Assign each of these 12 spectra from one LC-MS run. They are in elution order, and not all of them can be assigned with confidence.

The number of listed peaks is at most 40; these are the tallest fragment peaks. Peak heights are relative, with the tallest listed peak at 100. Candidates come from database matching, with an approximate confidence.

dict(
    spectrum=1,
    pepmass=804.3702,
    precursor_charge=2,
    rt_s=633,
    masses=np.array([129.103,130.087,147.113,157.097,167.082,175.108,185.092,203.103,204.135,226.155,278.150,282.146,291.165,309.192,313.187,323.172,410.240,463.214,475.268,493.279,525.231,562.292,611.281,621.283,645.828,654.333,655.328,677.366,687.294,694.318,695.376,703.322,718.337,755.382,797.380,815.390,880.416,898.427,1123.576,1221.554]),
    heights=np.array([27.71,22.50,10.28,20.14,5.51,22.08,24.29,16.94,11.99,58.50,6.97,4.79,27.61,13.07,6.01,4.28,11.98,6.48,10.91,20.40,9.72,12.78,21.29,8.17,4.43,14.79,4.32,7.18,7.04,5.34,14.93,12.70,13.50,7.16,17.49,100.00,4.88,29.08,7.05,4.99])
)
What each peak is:
| m/z | ion |
|---|---|
| 147.113 | y1 +K |
| 204.135 | y2 +G |
| 291.165 | y3 +S |
| 463.214 | y5 +GD |
| 621.283 | y7 +GT |
| 718.337 | y8 +P |
| 815.390 | y9 +P |
| 1221.554 | y12 +PKT[Phospho] |
| 611.281 | y12²⁺ |
| 703.322 | y14²⁺ +PS |
| 203.103 | b2 +TT |
| 129.103 | y1-H2O |
| 130.087 | y1-NH3 |
| 797.380 | y9-H2O |
| 898.427 | y10-H3PO4 |
| 1123.576 | y12-H3PO4 |
| 562.292 | y12-H3PO4²⁺ |
| 654.333 | y14-H3PO4²⁺ |
| 694.318 | y14-H2O²⁺ |
| 185.092 | b2-H2O |
| 282.146 | b3-H2O |
| 695.376 | b7-H3PO4 |
| 175.108 | a2 |
| 755.382 | precursor-H3PO4²⁺ |
| 226.155 | internal PK |
| 313.187 | internal SPK |
| 410.240 | internal PSPK |
| 525.231 | internal PPGTGD |
Match: TTPSPKT[Phospho]PPGTGDSGK
Confidence: very strong, 99%
Chemical formula: C64H107N18O28P | Monoisotopic mass: 1606.7240 Da | Precursor error: +1.2 ppm | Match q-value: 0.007

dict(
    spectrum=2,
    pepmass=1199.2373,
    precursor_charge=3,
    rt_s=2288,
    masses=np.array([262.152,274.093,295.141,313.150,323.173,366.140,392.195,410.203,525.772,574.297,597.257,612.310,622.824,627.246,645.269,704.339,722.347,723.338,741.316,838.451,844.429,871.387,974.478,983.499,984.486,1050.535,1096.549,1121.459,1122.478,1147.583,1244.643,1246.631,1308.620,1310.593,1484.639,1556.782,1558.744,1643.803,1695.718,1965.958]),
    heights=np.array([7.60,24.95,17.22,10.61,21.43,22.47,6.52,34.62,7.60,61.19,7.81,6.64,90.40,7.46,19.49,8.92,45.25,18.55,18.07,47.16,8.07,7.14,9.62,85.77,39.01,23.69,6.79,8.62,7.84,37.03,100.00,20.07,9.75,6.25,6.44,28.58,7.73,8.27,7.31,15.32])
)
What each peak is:
| m/z | ion |
|---|---|
| 838.451 | y7 |
| 1050.535 | y9 +PD |
| 525.772 | y9²⁺ |
| 1147.583 | y10 +P |
| 574.297 | y10²⁺ |
| 1244.643 | y11 +P |
| 622.824 | y11²⁺ |
| 1556.782 | y14 +PSQ |
| 1643.803 | y15 +S |
| 1965.958 | y19 |
| 983.499 | y19²⁺ |
| 974.478 | y19-H2O²⁺ |
| 741.316 | b9-H2O |
| 295.141 | internal PSQ-H2O |
| 313.150 | internal PSQ |
| 323.173 | internal QPP |
| 410.203 | internal PSQP |
| 645.269 | internal PC[Carbamidomethyl]TGTQ |
Match: GSPGSSQGTPC[Carbamidomethyl]TGTQPGAPPGASPSQPPPDQSPHTLR as its M+2 isotope
Confidence: weak, 60%
Next best: anything else (weak, 40%)

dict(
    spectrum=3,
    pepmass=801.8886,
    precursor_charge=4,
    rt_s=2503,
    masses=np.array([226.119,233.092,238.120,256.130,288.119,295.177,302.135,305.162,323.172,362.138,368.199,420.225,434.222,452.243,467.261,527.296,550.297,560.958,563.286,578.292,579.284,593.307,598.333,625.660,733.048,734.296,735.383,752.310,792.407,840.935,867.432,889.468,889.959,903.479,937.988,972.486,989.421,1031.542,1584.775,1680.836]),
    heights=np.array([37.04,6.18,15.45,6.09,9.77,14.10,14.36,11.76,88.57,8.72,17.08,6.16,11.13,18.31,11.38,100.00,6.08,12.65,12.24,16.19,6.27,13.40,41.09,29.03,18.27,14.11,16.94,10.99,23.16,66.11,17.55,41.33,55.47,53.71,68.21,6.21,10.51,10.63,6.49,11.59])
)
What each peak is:
| m/z | ion |
|---|---|
| 527.296 | y5 |
| 598.333 | y6 +A |
| 735.383 | y7 +H |
| 368.199 | y7²⁺ |
| 903.479 | y9 +PA |
| 452.243 | y9²⁺ |
| 1031.542 | y10 +Q |
| 792.407 | y15²⁺ |
| 840.935 | y16²⁺ +P |
| 560.958 | y16³⁺ |
| 889.468 | y17²⁺ +P |
| 593.307 | y17³⁺ |
| 937.988 | y18²⁺ +P |
| 625.660 | y18³⁺ |
| 733.048 | y21³⁺ +PPQ |
| 752.310 | b7 |
| 233.092 | b2-H2O |
| 362.138 | b3-H2O |
| 734.296 | b7-H2O |
| 989.421 | b10-H2O |
| 226.119 | internal PQ |
| 238.120 | internal APS-H2O |
| 256.130 | internal APS |
| 288.119 | internal SEA |
| 302.135 | internal EAT |
| 323.172 | internal PPQ |
| 420.225 | internal PPQP |
| 578.292 | internal PSAPPQ |
Match: YSEATEAPSAPPQPPPPQQQAQPAHAPPSAR as its M+1 isotope
Confidence: moderate, 65%
Next best: YSEATEAPSAPPQ[Deamidated]PPPPQQQAQPAHAPPSAR (very weak, 20%)

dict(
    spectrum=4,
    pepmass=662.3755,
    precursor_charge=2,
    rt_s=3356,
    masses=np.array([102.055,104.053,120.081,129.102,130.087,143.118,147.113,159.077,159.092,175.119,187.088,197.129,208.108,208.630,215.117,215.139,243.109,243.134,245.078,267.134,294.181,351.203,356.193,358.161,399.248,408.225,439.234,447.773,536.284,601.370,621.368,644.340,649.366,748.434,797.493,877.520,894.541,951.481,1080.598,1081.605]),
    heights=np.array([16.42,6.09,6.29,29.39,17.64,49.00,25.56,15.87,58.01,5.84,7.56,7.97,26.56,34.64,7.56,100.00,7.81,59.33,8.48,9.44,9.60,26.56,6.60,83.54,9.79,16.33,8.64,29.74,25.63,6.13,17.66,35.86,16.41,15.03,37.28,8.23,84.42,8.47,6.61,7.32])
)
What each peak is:
| m/z | ion |
|---|---|
| 147.113 | y1 +K |
| 601.370 | y5 |
| 797.493 | y7 +PV |
| 399.248 | y7²⁺ |
| 894.541 | y8 +P |
| 447.773 | y8²⁺ |
| 1080.598 | y10 +DA |
| 243.134 | b2 +LE |
| 358.161 | b3 +D |
| 129.102 | y1-H2O |
| 130.087 | y1-NH3 |
| 877.520 | y8-NH3 |
| 215.139 | a2 |
| 197.129 | internal PV |
| 243.109 | internal NQ |
| 245.078 | internal ED |
| 294.181 | internal PPV |
| 356.193 | internal NQL |
| 408.225 | internal PPVN |
| 536.284 | internal PPVNQ |
| 649.366 | internal PPVNQL |
| 102.055 | imm(E) |
| 1081.605 | y10 13C |
Match: LEDAPPVNQLVK as its M+1 isotope
Confidence: very strong, 99%
Chemical formula: C59H99N15O19 | Monoisotopic mass: 1321.7242 Da | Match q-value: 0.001

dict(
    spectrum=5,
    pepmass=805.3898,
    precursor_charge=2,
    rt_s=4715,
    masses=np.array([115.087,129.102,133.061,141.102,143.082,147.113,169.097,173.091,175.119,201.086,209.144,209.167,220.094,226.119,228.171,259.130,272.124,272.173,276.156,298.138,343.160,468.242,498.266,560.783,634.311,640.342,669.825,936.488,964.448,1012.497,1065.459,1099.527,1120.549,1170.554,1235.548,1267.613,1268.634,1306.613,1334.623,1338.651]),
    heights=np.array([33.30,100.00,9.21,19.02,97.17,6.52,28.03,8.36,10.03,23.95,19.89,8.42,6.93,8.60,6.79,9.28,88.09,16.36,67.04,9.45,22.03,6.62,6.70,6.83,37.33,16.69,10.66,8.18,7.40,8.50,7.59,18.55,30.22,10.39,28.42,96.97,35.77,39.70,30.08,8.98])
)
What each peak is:
| m/z | ion |
|---|---|
| 276.156 | y2 +KE |
| 1012.497 | y9 |
| 1099.527 | y10 +S |
| 1170.554 | y11 +A |
| 1267.613 | y12 +P |
| 634.311 | y12²⁺ |
| 1338.651 | y13 +A |
| 669.825 | y13²⁺ |
| 143.082 | b2 +AA |
| 272.124 | b3 +E |
| 343.160 | b4 +A |
| 1065.459 | b11 |
| 1235.548 | b13 +VA |
| 1334.623 | b14 +V |
| 259.130 | y2-NH3 |
| 115.087 | a2 |
| 141.102 | internal AP-CO |
| 169.097 | internal AP |
| 173.091 | internal AE-CO |
| 201.086 | internal AE |
| 228.171 | internal VK |
| 298.138 | internal EAP |
Match: AAEAPASSEQTVAVKE, carrying a sodium ion in place of a proton (+21.982 Da) at an undetermined site
Confidence: strong, 90%

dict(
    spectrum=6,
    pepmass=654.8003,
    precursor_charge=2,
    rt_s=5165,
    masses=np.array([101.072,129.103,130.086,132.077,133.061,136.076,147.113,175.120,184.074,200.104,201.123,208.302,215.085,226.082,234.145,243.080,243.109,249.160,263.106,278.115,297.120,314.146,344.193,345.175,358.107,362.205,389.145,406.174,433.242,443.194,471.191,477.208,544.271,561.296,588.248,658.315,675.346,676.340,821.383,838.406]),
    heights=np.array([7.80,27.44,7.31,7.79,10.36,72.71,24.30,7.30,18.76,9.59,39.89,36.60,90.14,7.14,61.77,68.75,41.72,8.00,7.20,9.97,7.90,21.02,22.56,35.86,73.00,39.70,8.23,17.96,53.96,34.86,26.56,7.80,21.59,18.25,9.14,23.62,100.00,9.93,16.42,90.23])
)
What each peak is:
| m/z | ion |
|---|---|
| 147.113 | y1 +K |
| 234.145 | y2 +S |
| 362.205 | y3 +Q |
| 433.242 | y4 +A |
| 561.296 | y5 +Q |
| 675.346 | y6 +N |
| 838.406 | y7 +Y |
| 243.080 | b2 +C[Pyro-carbamidomethyl]V |
| 358.107 | b3 +D |
| 471.191 | b4 +L |
| 129.103 | y1-H2O |
| 130.086 | y1-NH3 |
| 344.193 | y3-H2O |
| 345.175 | y3-NH3 |
| 544.271 | y5-NH3 |
| 658.315 | y6-NH3 |
| 821.383 | y7-NH3 |
| 215.085 | a2 |
| 443.194 | a4 |
| 200.104 | internal QA |
| 243.109 | internal NQ |
| 278.115 | internal YN |
| 314.146 | internal NQA |
| 406.174 | internal YNQ |
| 477.208 | internal YNQA |
| 101.072 | imm(Q) |
| 136.076 | imm(Y) |
Match: C[Pyro-carbamidomethyl]VDLYNQAQSK
Confidence: moderate, 75%
Next best: anything else (very weak, 25%)

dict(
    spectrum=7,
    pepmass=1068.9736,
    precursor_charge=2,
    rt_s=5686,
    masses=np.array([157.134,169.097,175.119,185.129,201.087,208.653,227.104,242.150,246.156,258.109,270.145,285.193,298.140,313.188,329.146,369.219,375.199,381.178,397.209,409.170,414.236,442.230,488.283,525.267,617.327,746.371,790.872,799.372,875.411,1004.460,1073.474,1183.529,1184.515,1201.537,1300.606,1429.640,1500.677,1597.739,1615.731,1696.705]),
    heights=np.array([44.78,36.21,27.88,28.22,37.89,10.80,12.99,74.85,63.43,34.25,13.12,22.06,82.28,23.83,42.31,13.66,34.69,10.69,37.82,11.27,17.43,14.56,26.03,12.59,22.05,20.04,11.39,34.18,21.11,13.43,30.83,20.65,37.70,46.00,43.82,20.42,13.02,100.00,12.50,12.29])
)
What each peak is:
| m/z | ion |
|---|---|
| 175.119 | y1 +R |
| 246.156 | y2 +A |
| 375.199 | y3 +E |
| 488.283 | y4 +I |
| 617.327 | y5 +E |
| 746.371 | y6 +E |
| 875.411 | y7 +E |
| 1004.460 | y8 +E |
| 185.129 | b2 +AI |
| 242.150 | b3 +G |
| 313.188 | b4 +A |
| 442.230 | b5 +E |
| 1073.474 | y9-H3PO4 |
| 1201.537 | y10-H3PO4 |
| 1300.606 | y11-H3PO4 |
| 1429.640 | y12-H3PO4 |
| 1500.677 | y13-H3PO4 |
| 1597.739 | y14-H3PO4 |
| 799.372 | y14-H3PO4²⁺ |
| 157.134 | a2 |
| 285.193 | a4 |
| 414.236 | a5 |
| 169.097 | internal PA |
| 201.087 | internal AE |
| 227.104 | internal EP |
| 258.109 | internal GAE |
| 298.140 | internal AEP |
| 397.209 | internal PAEV |
| 525.267 | internal PAEVQ |
Match: AIGAEPAEVQS[Phospho]EEEEIEAR
Confidence: very strong, 99%
Chemical formula: C85H138N23O39P | Monoisotopic mass: 2135.9260 Da | Precursor error: +3.1 ppm | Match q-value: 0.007

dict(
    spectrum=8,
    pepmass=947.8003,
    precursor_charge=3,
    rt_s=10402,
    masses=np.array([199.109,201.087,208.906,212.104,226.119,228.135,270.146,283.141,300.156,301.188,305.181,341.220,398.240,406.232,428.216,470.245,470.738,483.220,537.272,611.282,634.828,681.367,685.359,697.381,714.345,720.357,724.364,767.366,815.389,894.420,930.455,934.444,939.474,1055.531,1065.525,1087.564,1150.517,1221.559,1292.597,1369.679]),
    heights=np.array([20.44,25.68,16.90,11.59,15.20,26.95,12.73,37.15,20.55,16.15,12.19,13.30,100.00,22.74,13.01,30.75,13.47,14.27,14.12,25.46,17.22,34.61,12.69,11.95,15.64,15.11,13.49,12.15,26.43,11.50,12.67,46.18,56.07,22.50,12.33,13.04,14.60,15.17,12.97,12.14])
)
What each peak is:
| m/z | ion |
|---|---|
| 305.181 | y3 +TGK |
| 406.232 | y4 +T |
| 537.272 | y5 +M |
| 934.444 | y8 +PNW |
| 1150.517 | y10 +SE |
| 1221.559 | y11 +A |
| 611.282 | y11²⁺ |
| 1292.597 | y12 +A |
| 767.366 | y14²⁺ +QL |
| 201.087 | b2 +AE |
| 300.156 | b3 +V |
| 428.216 | b4 +Q |
| 697.381 | b7 +VGL |
| 283.141 | internal QPG |
| 398.240 | internal QVGL |
| 483.220 | internal PGQAE |
Match: AEVQVGLQPGQAEQLAASEPNWMTTGK as its M+1 isotope
Confidence: weak, 60%
Next best: AEVQVGLQPGQAEQ[Deamidated]LAASEPNWMTTGK (very weak, 10%); AEVQVGLQPGQ[Deamidated]AEQLAASEPNWMTTGK (very weak, 10%); AEVQVGLQ[Deamidated]PGQAEQLAASEPNWMTTGK (very weak, 10%)

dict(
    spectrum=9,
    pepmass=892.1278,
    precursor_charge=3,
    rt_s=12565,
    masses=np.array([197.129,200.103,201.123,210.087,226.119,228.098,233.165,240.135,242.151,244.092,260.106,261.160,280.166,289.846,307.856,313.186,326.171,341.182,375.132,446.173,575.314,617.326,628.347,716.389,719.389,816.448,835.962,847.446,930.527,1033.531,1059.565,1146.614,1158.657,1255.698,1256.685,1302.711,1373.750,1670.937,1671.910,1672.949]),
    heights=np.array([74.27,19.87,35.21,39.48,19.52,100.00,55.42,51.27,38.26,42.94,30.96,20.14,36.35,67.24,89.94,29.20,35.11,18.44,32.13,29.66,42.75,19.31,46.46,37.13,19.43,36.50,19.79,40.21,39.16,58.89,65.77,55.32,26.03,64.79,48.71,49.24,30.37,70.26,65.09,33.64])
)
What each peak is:
| m/z | ion |
|---|---|
| 719.389 | y6 |
| 847.446 | y7 +Q |
| 1033.531 | y8 +W |
| 1146.614 | y9 +L |
| 1302.711 | y11 +GV |
| 1373.750 | y12 +A |
| 1670.937 | y15 +PSL |
| 835.962 | y15²⁺ |
| 228.098 | b3-H2O |
| 341.182 | b4-H2O |
| 240.135 | internal AAP |
| 242.151 | internal LAG |
| 375.132 | internal QDM |
| 446.173 | internal DMQA |
Match: ASSLQDMQAAPSLAGVLWQDLSEKK as its M+1 isotope
Confidence: strong, 85%
Next best: anything else (very weak, 15%)
Chemical formula: C116H189N31O39S | Monoisotopic mass: 2672.3480 Da | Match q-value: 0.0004

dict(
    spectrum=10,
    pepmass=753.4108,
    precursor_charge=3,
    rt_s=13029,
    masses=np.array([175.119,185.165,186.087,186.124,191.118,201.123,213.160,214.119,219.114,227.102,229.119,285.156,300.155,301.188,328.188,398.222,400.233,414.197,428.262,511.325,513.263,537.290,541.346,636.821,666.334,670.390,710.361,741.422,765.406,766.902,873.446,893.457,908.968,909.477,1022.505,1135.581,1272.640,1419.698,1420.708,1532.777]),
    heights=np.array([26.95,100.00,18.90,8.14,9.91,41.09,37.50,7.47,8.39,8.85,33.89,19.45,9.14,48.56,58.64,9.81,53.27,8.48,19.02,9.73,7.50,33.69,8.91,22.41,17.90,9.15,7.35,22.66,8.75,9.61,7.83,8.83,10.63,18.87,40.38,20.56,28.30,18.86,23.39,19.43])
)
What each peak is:
| m/z | ion |
|---|---|
| 175.119 | y1 +R |
| 400.233 | y3 +PQ |
| 537.290 | y4 +H |
| 666.334 | y5 +E |
| 765.406 | y6 +V |
| 893.457 | y7 +Q |
| 1022.505 | y8 +E |
| 1135.581 | y9 +L |
| 1272.640 | y10 +H |
| 636.821 | y10²⁺ |
| 1419.698 | y11 +F |
| 710.361 | y11²⁺ |
| 1532.777 | y12 +L |
| 766.902 | y12²⁺ |
| 873.446 | y14²⁺ +NV |
| 908.968 | y15²⁺ +A |
| 213.160 | b2 +VL |
| 328.188 | b3 +D |
| 185.165 | a2 |
| 186.087 | internal AN |
| 186.124 | internal NV-CO |
| 201.123 | internal LD-CO |
| 214.119 | internal NV |
| 229.119 | internal LD |
| 285.156 | internal ANV |
| 300.155 | internal DIA |
| 414.197 | internal DIAN |
| 909.477 | y15²⁺ 13C |
| 1420.708 | y11 13C |
Match: VLDIANVLFHLEQVEHPQR as its M+1 isotope
Confidence: strong, 95%
Chemical formula: C102H161N29O29 | Monoisotopic mass: 2256.2015 Da | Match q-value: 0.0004

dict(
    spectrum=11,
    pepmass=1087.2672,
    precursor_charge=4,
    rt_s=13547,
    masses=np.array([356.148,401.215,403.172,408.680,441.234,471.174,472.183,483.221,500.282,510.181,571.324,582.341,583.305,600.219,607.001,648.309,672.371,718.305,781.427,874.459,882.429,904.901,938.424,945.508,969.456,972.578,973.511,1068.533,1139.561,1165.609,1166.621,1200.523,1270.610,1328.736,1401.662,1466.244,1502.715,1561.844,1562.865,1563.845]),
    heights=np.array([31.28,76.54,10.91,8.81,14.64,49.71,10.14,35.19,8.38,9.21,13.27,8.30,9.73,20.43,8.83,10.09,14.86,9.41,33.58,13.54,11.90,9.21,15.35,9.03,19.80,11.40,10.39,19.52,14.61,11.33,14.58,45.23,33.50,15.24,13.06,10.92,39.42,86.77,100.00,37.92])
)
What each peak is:
| m/z | ion |
|---|---|
| 401.215 | y3 +PER |
| 500.282 | y4 +V |
| 571.324 | y5 +A |
| 672.371 | y6 +T |
| 969.456 | y8 +C[Carbamidomethyl]H |
| 1068.533 | y9 +V |
| 1139.561 | y10 +A |
| 1270.610 | y11 +M |
| 1401.662 | y12 +M |
| 1502.715 | y13 +T |
Match: TFSDSSLLENLQNNHPTAPIIC[Carbamidomethyl]EFLTMMAVC[Carbamidomethyl]HTAVPER as its M+2 isotope
Confidence: very weak, 20%
Next best: TFSDSSLLENLQNN[Deamidated]HPTAPIIC[Carbamidomethyl]EFLTMMAVC[Carbamidomethyl]HTAVPER as its M+1 isotope (very weak, 20%); TFSDSSLLENLQN[Deamidated]NHPTAPIIC[Carbamidomethyl]EFLTMMAVC[Carbamidomethyl]HTAVPER as its M+1 isotope (very weak, 20%); TFSDSSLLEN[Deamidated]LQNNHPTAPIIC[Carbamidomethyl]EFLTMMAVC[Carbamidomethyl]HTAVPER as its M+1 isotope (very weak, 20%); anything else (very weak, 20%)

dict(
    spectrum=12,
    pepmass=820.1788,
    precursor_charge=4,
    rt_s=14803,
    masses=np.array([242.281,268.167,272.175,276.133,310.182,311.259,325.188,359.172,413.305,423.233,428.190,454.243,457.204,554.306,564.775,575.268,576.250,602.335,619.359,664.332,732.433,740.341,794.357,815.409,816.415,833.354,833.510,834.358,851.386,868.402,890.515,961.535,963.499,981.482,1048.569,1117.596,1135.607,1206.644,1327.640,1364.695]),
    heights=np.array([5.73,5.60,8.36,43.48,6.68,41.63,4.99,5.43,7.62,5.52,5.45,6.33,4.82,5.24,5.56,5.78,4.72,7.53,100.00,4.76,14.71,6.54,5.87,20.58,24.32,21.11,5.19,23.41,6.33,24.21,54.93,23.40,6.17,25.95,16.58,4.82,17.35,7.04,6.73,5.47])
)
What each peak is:
| m/z | ion |
|---|---|
| 423.233 | y3 +TFR |
| 619.359 | y5 +PV |
| 310.182 | y5²⁺ |
| 732.433 | y6 +L |
| 890.515 | y8 +GT |
| 961.535 | y9 +A |
| 1048.569 | y10 +S |
| 1135.607 | y11 +S |
| 1206.644 | y12 +A |
| 1364.695 | y14 +GT |
| 359.172 | b3 +NPF |
| 740.341 | b6 +SFF |
| 868.402 | b8 +AG |
| 981.482 | b9 +I |
| 1327.640 | b12 +FQA |
| 602.335 | y5-NH3 |
| 1117.596 | y11-H2O |
| 428.190 | b4-H2O |
| 575.268 | b5-H2O |
| 576.250 | b5-NH3 |
| 794.357 | b7-NH3 |
| 851.386 | b8-NH3 |
| 815.409 | precursor-NH3⁴⁺ |
| 276.133 | internal FQ |
Match: NPFSFFAGIFQAWITALGTASSAGTLPVTFR as its M+2 isotope
Confidence: strong, 90%
Chemical formula: C156H227N37O41 | Monoisotopic mass: 3274.6815 Da | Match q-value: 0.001

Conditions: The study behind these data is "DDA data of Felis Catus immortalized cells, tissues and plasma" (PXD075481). Sample origin: Felis catus. The sample: material: brain tissue; health: healthy. Proteolytic enzyme: trypsin. MS2 spectra: HCD, acquired on Q Exactive HF.